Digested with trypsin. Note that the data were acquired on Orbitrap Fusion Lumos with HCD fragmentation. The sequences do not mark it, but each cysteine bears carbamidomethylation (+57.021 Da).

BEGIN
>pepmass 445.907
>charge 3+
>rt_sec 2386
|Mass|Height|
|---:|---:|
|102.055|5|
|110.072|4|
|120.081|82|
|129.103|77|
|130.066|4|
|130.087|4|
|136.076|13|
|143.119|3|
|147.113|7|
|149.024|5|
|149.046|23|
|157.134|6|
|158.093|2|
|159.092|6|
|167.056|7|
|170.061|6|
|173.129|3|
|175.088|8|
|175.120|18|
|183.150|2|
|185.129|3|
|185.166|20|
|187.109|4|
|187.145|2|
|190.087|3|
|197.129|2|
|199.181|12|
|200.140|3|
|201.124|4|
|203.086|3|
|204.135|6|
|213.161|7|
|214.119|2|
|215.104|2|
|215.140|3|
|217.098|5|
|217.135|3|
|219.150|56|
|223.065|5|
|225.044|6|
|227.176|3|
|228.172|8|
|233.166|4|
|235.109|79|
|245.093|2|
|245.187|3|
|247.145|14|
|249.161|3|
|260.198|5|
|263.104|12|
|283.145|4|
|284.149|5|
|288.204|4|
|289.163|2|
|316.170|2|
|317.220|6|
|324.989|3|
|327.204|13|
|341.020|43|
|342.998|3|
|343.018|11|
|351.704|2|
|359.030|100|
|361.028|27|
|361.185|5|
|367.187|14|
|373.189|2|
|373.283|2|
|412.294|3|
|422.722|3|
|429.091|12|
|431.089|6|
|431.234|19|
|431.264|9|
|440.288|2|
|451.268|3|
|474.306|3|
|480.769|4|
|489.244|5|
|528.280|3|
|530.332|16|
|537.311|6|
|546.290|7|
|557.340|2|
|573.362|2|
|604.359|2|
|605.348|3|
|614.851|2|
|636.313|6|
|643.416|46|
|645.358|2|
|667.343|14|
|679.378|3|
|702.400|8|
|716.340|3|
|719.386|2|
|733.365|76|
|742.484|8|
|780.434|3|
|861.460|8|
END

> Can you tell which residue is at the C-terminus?
That is arginine (R).

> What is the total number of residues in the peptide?
11 amino acid residues.

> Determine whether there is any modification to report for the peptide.
No modification to report.

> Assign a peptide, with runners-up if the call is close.
DFIVKPFQADR (confidence 0.99)

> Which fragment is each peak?
175.12 is y1+, 361.19 is y3+, 489.24 is y4+, 636.31 is y5+, 733.37 is y6+, 367.19 is y6++, 861.46 is y7+, 431.23 is y7++, 480.77 is y8++, 537.31 is y9++, 263.10 is b2+, 158.09 is y1-NH3+, 716.34 is y6-NH3+, 422.72 is y7-NH3++, 245.09 is b2-H2O+, 235.11 is a2+, 373.19 is PFQ internal, 120.08 is immonium F

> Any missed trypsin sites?
None were missed.

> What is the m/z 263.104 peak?
The signal at m/z 263.104 is annotated b2+: the first 2 residues (DF), charge 1+.

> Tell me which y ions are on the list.
y1, y3, y4, y5, y6, y7, y8 and y9.

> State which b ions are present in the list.
b2.